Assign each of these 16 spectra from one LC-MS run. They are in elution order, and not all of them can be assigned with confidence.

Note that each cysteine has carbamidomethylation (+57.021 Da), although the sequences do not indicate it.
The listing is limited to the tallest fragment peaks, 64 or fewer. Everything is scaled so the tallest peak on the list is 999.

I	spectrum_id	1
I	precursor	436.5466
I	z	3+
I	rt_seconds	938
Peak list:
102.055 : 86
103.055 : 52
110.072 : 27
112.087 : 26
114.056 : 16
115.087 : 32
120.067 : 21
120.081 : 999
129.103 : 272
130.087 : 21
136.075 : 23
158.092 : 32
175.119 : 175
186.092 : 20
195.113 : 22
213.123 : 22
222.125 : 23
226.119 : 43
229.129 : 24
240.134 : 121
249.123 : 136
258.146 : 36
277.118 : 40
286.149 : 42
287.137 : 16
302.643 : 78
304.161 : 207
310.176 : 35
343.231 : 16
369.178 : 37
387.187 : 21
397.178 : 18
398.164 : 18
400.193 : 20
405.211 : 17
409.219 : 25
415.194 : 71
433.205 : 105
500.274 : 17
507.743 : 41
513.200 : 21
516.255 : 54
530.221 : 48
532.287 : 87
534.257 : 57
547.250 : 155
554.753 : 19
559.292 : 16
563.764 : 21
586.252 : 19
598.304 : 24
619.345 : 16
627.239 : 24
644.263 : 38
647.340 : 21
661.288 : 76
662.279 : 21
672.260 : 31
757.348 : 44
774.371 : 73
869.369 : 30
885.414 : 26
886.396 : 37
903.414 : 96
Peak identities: 102.055: Imm-E, 112.087: Imm-R-NH3, 120.081: Imm-F, 158.092: y1-NH3+, 175.119: y1+, 240.134: int(EK-H2O), 249.123: a2+, 258.146: int(EK), 277.118: b2+, 286.149: y2-H2O+, 287.137: y2-NH3+, 304.161: y2+, 369.178: int(EKE-H2O), 387.187: int(EKE), 405.211: b3+, 415.194: y3-H2O+, 433.205: y3+, 500.274: int(EKEL), 507.743: y8-NH3++, 516.255: y8++, 530.221: y4-NH3+, 534.257: b4+, 547.250: y4+, 619.345: a5+, 644.263: y5-NH3+, 647.340: b5+, 661.288: y5+, 757.348: y6-NH3+, 774.371: y6+, 885.414: y7-H2O+, 886.396: y7-NH3+, 903.414: y7+
Rank 1: FEKELNNEER - 0.99
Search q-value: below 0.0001
Organism: Echinococcus multilocularis

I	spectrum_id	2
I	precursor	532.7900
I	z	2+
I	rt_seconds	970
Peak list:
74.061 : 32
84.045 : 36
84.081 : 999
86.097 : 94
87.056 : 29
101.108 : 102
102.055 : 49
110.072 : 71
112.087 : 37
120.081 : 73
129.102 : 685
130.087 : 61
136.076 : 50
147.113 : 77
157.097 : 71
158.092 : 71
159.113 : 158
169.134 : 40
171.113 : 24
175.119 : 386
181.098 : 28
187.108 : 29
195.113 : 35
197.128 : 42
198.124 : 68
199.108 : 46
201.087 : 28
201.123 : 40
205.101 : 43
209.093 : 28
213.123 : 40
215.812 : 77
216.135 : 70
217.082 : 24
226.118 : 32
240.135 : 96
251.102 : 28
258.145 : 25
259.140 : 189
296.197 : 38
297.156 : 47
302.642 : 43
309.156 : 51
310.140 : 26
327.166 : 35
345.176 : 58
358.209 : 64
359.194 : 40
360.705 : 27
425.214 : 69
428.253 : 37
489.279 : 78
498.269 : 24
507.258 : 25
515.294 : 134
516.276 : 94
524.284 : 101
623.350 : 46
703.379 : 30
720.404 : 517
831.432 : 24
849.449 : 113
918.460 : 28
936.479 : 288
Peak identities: 84.045: Imm-E-H2O, 84.081: Imm-K-NH3, 101.108: a1+, 102.055: Imm-E, 112.087: Imm-R-NH3, 136.076: Imm-Y, 158.092: y1-NH3+, 175.119: y1+, 198.124: b2-H2O+, 199.108: b2-NH3+, 216.135: b2+, 296.197: int(PVV), 327.166: b3-H2O+, 345.176: b3+, 360.705: y6++, 425.214: y3+, 507.258: y4-NH3+, 524.284: y4+, 623.350: y5+, 703.379: y6-NH3+, 720.404: y6+, 831.432: y7-H2O+, 849.449: y7+, 918.460: y8-H2O+, 936.479: y8+
Rank 1: KSEPVVSYR - 0.99
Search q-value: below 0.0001
Organism: Echinococcus multilocularis

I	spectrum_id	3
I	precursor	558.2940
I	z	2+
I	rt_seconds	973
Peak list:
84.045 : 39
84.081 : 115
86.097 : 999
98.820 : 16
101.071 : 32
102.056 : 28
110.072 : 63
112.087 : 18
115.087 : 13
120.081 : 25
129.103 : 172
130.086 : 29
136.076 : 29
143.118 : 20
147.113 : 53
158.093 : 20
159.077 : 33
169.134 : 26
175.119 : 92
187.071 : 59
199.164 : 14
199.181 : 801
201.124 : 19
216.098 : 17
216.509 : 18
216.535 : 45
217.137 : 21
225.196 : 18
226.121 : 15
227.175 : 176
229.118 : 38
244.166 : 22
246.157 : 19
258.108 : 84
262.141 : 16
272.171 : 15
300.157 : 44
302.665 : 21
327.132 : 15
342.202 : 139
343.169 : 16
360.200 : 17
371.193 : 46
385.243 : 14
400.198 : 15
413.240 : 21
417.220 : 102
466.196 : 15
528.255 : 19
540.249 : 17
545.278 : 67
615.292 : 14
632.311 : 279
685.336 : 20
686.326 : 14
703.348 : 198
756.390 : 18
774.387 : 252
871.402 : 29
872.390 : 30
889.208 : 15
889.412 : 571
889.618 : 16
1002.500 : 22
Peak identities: 84.045: Imm-Q-NH3, 86.097: Imm-L/I, 101.071: Imm-Q, 112.087: Imm-R-NH3, 158.093: y1-NH3+, 159.077: int(AS), 175.119: y1+, 187.071: int(DA), 199.181: a2+, 201.124: int(ID-CO), 216.098: int(SQ), 227.175: b2+, 229.118: int(ID), 246.157: y2+, 258.108: int(DAA), 300.157: int(IDA), 342.202: b3+, 343.169: y3-NH3+, 360.200: y3+, 371.193: int(IDAA), 385.243: a4+, 400.198: y4-NH3+, 413.240: b4+, 417.220: y4+, 528.255: y5-NH3+, 545.278: y5+, 632.311: y6+, 685.336: y7-H2O+, 686.326: y7-NH3+, 703.348: y7+, 756.390: b8+, 774.387: y8+, 871.402: y9-H2O+, 872.390: y9-NH3+, 889.412: y9+, 1002.500: y10+
Rank 1: LIDAASQGNAR - 0.99
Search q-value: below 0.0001
Organism: Echinococcus multilocularis

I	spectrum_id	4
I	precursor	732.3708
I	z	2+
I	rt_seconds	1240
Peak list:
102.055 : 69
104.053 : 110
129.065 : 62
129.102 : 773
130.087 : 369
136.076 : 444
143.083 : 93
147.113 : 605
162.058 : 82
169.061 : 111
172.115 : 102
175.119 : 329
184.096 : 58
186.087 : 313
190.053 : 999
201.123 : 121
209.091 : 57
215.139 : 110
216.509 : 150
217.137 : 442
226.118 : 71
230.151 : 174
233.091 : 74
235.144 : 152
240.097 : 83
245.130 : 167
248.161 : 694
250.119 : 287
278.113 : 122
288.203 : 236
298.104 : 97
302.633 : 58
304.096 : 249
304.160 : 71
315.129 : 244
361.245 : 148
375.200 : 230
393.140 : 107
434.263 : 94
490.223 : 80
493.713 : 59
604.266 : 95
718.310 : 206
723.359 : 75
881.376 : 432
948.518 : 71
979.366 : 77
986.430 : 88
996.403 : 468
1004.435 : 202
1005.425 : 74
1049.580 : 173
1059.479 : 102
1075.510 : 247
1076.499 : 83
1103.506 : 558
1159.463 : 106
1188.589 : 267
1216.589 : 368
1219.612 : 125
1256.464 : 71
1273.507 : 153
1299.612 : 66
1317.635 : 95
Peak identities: 102.055: Imm-E, 104.053: Imm-M, 129.102: y1-H2O+, 130.087: y1-NH3+, 147.113: y1+, 217.137: a2+, 230.151: y2-H2O+, 245.130: b2+, 248.161: y2+, 361.245: y3+, 493.713: b8-H2O++, 986.430: b8-H2O+, 1004.435: b8+, 1075.510: a9+, 1103.506: b9+, 1188.589: a10+, 1216.589: b10+, 1219.612: y10+, 1317.635: b11+
Rank 1: MLEEDRETVITK - 0.90
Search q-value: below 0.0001
Organism: Echinococcus multilocularis

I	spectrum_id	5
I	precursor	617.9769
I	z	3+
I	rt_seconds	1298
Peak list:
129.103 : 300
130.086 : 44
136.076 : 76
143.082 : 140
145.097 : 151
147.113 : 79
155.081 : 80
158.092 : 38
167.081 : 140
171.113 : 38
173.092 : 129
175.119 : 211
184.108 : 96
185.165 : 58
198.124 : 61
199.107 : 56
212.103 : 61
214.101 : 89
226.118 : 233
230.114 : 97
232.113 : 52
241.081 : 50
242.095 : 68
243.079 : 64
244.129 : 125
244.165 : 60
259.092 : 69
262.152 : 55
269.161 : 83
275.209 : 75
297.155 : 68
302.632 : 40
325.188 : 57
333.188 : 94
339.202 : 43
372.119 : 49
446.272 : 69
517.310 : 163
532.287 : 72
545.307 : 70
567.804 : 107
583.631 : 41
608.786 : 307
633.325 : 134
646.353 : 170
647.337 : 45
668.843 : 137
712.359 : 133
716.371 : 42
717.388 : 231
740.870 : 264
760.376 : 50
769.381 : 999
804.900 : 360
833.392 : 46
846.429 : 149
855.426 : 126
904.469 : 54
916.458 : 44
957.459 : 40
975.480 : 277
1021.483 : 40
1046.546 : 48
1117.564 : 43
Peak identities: 136.076: Imm-Y, 143.082: b2+, 145.097: int(AT-CO), 155.081: int(AT-H2O), 158.092: y1-NH3+, 173.092: int(AT), 175.119: y1+, 212.103: int(TAG-H2O), 226.118: b3-H2O+, 230.114: int(TAG), 244.129: b3+, 262.152: y2+, 297.155: b4-H2O+, 532.287: y10++, 545.307: y5+, 567.804: y11++, 633.325: y12++, 668.843: y13++, 712.359: y14++, 740.870: y15++, 760.376: y16-H2O++, 769.381: y16++, 804.900: y17++, 855.426: y18++, 904.469: y8-NH3+, 1046.546: y10-NH3+
Rank 1: AATAGGSAMAAAYGRPVSSR - 0.99
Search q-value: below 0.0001

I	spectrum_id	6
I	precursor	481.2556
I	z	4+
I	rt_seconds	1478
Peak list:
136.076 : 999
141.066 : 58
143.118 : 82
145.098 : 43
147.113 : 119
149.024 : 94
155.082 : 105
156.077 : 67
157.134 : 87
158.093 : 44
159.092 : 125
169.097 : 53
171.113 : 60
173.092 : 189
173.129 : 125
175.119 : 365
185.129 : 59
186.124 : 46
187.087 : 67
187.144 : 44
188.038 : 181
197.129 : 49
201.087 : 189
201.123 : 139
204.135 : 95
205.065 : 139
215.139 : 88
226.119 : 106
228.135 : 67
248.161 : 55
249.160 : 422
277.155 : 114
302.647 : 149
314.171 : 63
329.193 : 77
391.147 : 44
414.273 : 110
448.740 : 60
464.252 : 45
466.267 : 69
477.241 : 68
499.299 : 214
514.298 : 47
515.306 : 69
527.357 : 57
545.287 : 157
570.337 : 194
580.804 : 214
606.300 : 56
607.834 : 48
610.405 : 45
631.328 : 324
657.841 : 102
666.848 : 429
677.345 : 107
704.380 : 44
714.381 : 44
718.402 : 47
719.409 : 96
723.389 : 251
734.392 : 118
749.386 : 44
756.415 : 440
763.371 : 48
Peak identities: 136.076: Imm-Y, 143.118: int(VA-CO), 145.098: int(AT-CO), 155.082: int(AT-H2O), 157.134: int(LA-CO), 158.093: y1-NH3+, 171.113: int(VA), 173.092: int(AT), 175.119: y1+, 185.129: int(LA), 201.087: int(AE), 249.160: a2+, 277.155: b2+, 314.171: int(LAE), 545.287: y9++, 580.804: y10++, 631.328: y11++, 657.841: y12-H2O++, 666.848: y12++, 714.381: y13-H2O++, 723.389: y13++
Rank 1: YLAEIATASERDEVAKR - 0.90
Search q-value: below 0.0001
Organism: Echinococcus multilocularis

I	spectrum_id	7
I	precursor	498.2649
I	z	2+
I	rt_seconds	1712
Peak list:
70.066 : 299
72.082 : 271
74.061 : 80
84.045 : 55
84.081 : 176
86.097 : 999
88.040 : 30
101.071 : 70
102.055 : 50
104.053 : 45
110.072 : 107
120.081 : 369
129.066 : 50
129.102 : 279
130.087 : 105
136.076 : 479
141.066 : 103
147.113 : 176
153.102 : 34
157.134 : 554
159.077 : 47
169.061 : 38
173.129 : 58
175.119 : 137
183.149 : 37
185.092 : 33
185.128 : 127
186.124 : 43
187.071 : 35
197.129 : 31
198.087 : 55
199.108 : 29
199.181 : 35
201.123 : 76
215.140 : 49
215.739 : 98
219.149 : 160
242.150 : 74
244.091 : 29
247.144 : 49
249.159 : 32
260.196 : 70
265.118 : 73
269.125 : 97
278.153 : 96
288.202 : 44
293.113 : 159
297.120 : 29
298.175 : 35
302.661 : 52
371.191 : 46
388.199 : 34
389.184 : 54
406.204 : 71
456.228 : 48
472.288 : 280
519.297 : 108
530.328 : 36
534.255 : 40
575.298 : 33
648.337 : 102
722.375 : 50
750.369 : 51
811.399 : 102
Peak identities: 84.045: Imm-E-H2O, 84.081: Imm-K-NH3, 86.097: Imm-L/I, 101.071: Imm-Q, 102.055: Imm-E, 104.053: Imm-M, 129.102: y1-H2O+, 130.087: y1-NH3+, 136.076: Imm-Y, 147.113: y1+, 157.134: a2+, 185.128: b2+, 242.150: int(LQ), 265.118: int(YE-CO), 278.153: y2+, 293.113: int(YE), 371.191: int(ELQ), 388.199: y3-H2O+, 389.184: y3-NH3+, 519.297: y4+, 534.255: int(YELQ), 648.337: y5+, 811.399: y6+
Rank 1: ALYELQMK - 0.99
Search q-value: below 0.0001
Organism: Echinococcus multilocularis

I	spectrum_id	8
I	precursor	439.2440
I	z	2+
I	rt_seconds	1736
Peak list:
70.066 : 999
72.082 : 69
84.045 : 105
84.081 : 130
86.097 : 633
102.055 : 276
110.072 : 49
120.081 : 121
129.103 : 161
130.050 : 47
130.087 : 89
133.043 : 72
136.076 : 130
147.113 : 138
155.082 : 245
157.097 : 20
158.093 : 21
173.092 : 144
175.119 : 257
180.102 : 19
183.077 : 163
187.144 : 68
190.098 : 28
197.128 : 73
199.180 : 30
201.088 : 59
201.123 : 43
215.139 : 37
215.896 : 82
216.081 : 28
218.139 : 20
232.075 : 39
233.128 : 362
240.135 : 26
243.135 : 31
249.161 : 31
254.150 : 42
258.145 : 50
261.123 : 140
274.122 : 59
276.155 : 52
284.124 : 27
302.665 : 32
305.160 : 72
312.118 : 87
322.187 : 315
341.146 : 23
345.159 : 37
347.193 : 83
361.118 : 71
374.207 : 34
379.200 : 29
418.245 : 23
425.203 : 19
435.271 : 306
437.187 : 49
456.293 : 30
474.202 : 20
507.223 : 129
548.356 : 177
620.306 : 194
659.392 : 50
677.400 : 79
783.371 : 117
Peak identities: 84.045: Imm-E-H2O, 86.097: Imm-L/I, 102.055: a1+, 120.081: Imm-F, 158.093: y1-NH3+, 173.092: a2+, 175.119: y1+, 183.077: b2-H2O+, 201.088: b2+, 305.160: y2-NH3+, 312.118: b3-H2O+, 322.187: y2+, 418.245: y3-NH3+, 425.203: b4-H2O+, 435.271: y3+, 548.356: y4+, 659.392: y5-H2O+, 677.400: y5+
Rank 1: EAELLFR - 0.99
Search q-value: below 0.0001
Organism: Echinococcus multilocularis

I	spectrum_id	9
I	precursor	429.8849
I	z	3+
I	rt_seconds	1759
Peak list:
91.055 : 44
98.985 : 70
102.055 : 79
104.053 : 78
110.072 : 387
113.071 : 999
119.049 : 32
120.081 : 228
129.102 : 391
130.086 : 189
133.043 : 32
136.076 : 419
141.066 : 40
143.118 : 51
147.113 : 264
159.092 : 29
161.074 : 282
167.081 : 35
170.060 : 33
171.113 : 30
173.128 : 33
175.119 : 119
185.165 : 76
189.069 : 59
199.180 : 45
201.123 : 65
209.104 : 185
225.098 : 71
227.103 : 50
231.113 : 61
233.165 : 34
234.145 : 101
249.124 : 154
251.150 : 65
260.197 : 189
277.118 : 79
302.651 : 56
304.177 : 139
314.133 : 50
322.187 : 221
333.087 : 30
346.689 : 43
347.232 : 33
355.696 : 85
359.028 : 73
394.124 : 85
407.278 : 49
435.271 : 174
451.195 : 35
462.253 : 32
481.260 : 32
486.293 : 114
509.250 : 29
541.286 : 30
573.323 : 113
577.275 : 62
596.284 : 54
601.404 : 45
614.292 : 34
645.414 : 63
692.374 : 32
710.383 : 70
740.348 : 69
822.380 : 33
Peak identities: 102.055: Imm-E, 104.053: Imm-M, 110.072: Imm-H, 120.081: Imm-F, 129.102: y1-H2O+, 130.086: y1-NH3+, 147.113: y1+, 161.074: a2+, 189.069: b2+, 260.197: y2+, 314.133: int(SPE), 346.689: y6-H2O++, 355.696: y6++, 451.195: int(HSPE), 486.293: y4+, 541.286: y9-H2O++, 573.323: y5+, 692.374: y6-H2O+, 710.383: y6+
Rank 1: GMEFLHSPELK - 0.99
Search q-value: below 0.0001
Organism: Echinococcus multilocularis
Further peaks fit a co-eluting peptide: HALIIYDDLSK, 3+, precursor 429.90. Ions: 209.104: b2+, 234.145: y2+, 322.187: b3+, 435.271: b4+, 462.253: y4+, 740.348: y6+

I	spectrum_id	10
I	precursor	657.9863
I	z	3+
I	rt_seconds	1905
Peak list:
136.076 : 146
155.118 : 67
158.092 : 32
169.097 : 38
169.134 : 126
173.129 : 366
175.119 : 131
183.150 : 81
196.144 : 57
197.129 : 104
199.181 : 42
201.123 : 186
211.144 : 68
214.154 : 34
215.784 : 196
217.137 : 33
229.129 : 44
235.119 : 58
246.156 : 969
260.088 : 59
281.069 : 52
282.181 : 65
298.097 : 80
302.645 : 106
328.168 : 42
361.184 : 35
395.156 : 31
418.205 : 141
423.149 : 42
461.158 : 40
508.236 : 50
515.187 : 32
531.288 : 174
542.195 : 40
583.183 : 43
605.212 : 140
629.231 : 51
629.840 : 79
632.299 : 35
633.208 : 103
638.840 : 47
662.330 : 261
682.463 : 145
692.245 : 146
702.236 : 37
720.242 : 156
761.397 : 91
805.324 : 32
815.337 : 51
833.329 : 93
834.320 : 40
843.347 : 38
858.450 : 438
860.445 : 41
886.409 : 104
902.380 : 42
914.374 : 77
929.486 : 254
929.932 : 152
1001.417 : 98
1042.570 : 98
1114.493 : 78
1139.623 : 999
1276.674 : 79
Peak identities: 136.076: Imm-Y, 158.092: y1-NH3+, 169.097: int(AP), 169.134: int(PV-CO), 173.129: a2+, 175.119: y1+, 183.150: int(PI-CO), 197.129: int(PV), 201.123: b2+, 211.144: int(PI), 229.129: y2-NH3+, 235.119: int(HP), 246.156: y2+, 260.088: int(SGD), 282.181: int(PIA), 298.097: int(CH), 328.168: int(PVM), 361.184: y3+, 418.205: y4+, 423.149: int(SGDY), 461.158: int(YCH), 508.236: int(CHPI), 531.288: y5+, 629.840: y12-H2O++, 638.840: y12++, 662.330: y6+, 761.397: y7+, 805.324: a7+, 833.329: b7+, 858.450: y8+, 886.409: y16++, 929.486: y9+, 929.932: y17++, 1042.570: y10+, 1114.493: b10+, 1139.623: y11+, 1276.674: y12+
Rank 1: LSGDYCHPIAPVMLGDAR - 0.99
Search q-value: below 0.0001
Organism: Echinococcus multilocularis

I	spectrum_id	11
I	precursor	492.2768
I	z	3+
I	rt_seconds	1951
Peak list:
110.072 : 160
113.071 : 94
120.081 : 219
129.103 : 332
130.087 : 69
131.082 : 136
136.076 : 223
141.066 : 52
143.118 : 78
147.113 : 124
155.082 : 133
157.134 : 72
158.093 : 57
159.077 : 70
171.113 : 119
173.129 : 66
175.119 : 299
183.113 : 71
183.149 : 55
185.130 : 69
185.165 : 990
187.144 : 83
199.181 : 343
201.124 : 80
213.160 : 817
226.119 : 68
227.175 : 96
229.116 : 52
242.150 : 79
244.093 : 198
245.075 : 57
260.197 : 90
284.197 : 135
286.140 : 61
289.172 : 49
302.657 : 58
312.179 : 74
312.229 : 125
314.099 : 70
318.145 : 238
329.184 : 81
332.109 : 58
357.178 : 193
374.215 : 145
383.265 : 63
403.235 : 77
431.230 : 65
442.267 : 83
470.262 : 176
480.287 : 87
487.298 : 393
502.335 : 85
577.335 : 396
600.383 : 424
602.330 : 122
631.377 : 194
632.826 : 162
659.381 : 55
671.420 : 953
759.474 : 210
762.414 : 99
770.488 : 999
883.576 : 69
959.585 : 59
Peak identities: 131.082: a2+, 141.066: b2-H2O+, 158.093: y1-NH3+, 159.077: b2+, 175.119: y1+, 502.335: y4+, 602.330: y10++, 631.377: y5+, 759.474: y6+, 959.585: y8+
Rank 1: GTIDESIKETILR - 0.90
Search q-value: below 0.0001
Organism: Echinococcus multilocularis
Further peaks fit a co-eluting peptide: VLVAILQAR, 2+, precursor 491.82. Ions: 213.160: b2+, 312.229: b3+, 374.215: y3+, 383.265: b4+, 487.298: y4+, 600.383: y5+, 671.420: y6+, 770.488: y7+, 883.576: y8+

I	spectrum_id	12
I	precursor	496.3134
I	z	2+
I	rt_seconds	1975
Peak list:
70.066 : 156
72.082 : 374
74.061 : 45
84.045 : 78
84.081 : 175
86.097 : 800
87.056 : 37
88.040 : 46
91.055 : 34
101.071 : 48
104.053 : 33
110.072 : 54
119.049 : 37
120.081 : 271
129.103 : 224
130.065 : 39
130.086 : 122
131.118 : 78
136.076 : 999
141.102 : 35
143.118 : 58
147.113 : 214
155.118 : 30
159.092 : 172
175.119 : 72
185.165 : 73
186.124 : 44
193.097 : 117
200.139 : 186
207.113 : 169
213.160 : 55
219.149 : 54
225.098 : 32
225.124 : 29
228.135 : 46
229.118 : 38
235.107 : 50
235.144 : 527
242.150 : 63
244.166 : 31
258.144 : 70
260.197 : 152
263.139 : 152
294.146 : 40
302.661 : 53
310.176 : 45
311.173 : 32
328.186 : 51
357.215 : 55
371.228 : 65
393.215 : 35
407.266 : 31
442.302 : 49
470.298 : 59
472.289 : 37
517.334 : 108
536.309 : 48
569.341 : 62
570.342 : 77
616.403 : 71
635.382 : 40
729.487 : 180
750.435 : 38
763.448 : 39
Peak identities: 72.082: Imm-V, 84.081: Imm-K-NH3, 86.097: Imm-L/I, 129.103: y1-H2O+, 130.086: y1-NH3+, 136.076: Imm-Y, 147.113: y1+, 185.165: int(VL-CO), 213.160: int(VL), 235.144: a2+, 258.144: int(SGI), 260.197: y2+, 263.139: b2+, 357.215: int(LVSG), 371.228: int(SGII), 517.334: y5+, 616.403: y6+, 729.487: y7+
Rank 1: YVLVSGIIK - 0.99
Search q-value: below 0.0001
Organism: Echinococcus multilocularis

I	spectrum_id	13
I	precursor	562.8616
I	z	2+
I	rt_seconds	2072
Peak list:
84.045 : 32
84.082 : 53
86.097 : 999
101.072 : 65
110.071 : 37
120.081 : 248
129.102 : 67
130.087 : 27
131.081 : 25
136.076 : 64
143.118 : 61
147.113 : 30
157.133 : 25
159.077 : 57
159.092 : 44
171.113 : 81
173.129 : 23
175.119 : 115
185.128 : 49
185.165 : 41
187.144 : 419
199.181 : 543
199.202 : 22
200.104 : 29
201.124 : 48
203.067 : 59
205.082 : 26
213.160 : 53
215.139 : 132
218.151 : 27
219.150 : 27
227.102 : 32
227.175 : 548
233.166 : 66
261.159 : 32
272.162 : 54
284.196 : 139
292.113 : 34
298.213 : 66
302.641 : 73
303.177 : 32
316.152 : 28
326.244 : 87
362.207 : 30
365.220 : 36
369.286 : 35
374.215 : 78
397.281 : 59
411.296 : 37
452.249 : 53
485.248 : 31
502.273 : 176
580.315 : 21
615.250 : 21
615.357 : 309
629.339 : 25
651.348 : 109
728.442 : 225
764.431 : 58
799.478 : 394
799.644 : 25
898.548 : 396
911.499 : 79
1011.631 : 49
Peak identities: 84.045: Imm-Q-NH3, 86.097: Imm-L/I, 101.072: Imm-Q, 143.118: int(VA-CO), 157.133: int(AL-CO), 171.113: int(VA), 175.119: y1+, 185.128: int(AL), 185.165: int(LV-CO), 199.181: a2+, 200.104: int(QA), 213.160: int(LV), 227.175: b2+, 284.196: int(LVA), 298.213: int(ALL), 303.177: y2+, 326.244: b3+, 369.286: a4+, 374.215: y3+, 397.281: b4+, 485.248: y4-NH3+, 502.273: y4+, 615.357: y5+, 728.442: y6+, 799.478: y7+, 898.548: y8+, 1011.631: y9+
Rank 1: ILVALLQAQR - 0.99
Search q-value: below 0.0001
Organism: Echinococcus multilocularis

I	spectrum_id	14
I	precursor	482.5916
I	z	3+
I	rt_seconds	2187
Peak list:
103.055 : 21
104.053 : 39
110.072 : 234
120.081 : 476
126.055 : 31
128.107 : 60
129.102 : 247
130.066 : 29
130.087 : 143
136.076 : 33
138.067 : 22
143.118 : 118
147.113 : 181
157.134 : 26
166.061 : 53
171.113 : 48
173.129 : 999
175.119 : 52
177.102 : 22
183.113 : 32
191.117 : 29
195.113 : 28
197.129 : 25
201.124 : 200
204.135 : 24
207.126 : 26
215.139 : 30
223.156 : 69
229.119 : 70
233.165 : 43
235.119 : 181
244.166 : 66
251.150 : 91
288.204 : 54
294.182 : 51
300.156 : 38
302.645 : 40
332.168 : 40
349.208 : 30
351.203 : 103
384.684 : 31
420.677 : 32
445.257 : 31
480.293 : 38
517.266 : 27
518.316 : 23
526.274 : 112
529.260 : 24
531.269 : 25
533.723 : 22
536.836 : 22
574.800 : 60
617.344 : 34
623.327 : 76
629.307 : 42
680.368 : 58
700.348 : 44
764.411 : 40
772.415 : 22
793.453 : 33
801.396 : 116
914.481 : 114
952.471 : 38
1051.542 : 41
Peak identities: 104.053: Imm-M, 110.072: Imm-H, 120.081: Imm-F, 129.102: y1-H2O+, 130.087: y1-NH3+, 147.113: y1+, 173.129: a2+, 183.113: b2-H2O+, 195.113: int(PP), 197.129: int(LT-H2O), 201.124: b2+, 207.126: int(PH-CO), 215.139: int(LT), 223.156: int(HL-CO), 235.119: int(PH), 251.150: int(HL), 294.182: y2+, 351.203: y3+, 445.257: int(LPPH), 517.266: y9-H2O++, 526.274: y9++, 574.800: y10++, 617.344: int(PPHLTA), 623.327: y11++, 629.307: y5+, 700.348: y6+, 801.396: y7+, 914.481: y8+, 1051.542: y9+
Rank 1: SLPPHLTAFMGFK - 0.99
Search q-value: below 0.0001
Organism: Echinococcus multilocularis

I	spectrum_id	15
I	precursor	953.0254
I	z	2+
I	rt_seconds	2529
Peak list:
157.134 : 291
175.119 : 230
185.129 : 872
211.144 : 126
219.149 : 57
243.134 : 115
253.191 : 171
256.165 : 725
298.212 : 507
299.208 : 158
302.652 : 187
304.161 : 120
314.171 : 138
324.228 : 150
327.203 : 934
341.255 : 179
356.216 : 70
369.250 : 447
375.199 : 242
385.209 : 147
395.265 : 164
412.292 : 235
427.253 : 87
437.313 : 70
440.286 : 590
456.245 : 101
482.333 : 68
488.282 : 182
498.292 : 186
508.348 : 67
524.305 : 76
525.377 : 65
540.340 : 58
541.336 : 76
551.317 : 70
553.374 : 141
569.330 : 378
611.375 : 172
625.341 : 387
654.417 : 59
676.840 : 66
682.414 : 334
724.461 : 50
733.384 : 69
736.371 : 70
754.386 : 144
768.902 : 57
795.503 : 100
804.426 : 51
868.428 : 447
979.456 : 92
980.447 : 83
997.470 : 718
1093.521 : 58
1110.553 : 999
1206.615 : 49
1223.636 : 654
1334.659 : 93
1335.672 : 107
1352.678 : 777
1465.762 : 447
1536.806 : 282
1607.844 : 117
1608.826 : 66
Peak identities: 157.134: a2+, 175.119: y1+, 185.129: b2+, 243.134: int(LE), 256.165: int(ALA), 298.212: b3+, 304.161: y2+, 314.171: int(ALE), 327.203: int(ALAA), 341.255: a4+, 356.216: int(LEI), 369.250: b4+, 375.199: y3+, 385.209: int(AALE), 412.292: a5+, 427.253: int(ALEI), 440.286: b5+, 488.282: y4+, 525.377: a6+, 553.374: b6+, 625.341: y5+, 654.417: a7+, 676.840: y11++, 682.414: b7+, 733.384: y12++, 736.371: y6-H2O+, 754.386: y6+, 768.902: y13++, 795.503: b8+, 804.426: y14++, 868.428: y7+, 979.456: y8-H2O+, 980.447: y8-NH3+, 997.470: y8+, 1093.521: y9-NH3+, 1110.553: y9+, 1206.615: y10-NH3+, 1223.636: y10+, 1334.659: y11-H2O+, 1335.672: y11-H2O+ M+1, 1352.678: y11+, 1465.762: y12+, 1536.806: y13+, 1607.844: y14+
Rank 1: IALAALEILENEHLAER - 0.99
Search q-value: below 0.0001
Organism: Echinococcus multilocularis

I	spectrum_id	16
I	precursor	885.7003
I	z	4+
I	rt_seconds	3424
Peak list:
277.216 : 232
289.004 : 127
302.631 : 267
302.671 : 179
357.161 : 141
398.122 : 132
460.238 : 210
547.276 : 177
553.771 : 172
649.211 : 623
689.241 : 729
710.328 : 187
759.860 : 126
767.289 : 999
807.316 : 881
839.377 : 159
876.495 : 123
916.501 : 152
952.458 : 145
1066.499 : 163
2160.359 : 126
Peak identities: 460.238: y4+, 547.276: y5+, 710.328: y6+, 839.377: y7+, 916.501: b8+, 952.458: y8+, 1066.499: y9+
Rank 1: LGIKEEVFTSVPCVVDSSGVSAVINLEYSPSEK - 0.60 or something else - 0.40

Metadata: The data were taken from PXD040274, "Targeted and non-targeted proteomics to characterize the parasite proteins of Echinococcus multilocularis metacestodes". Biological source: Echinococcus multilocularis. Sample conditions: material: metacestode vesicle tissue; method: nanoLC C18, Q Exactive, data-dependent label-free. Cleavage enzyme: trypsin. MS2 fragmentation method: HCD.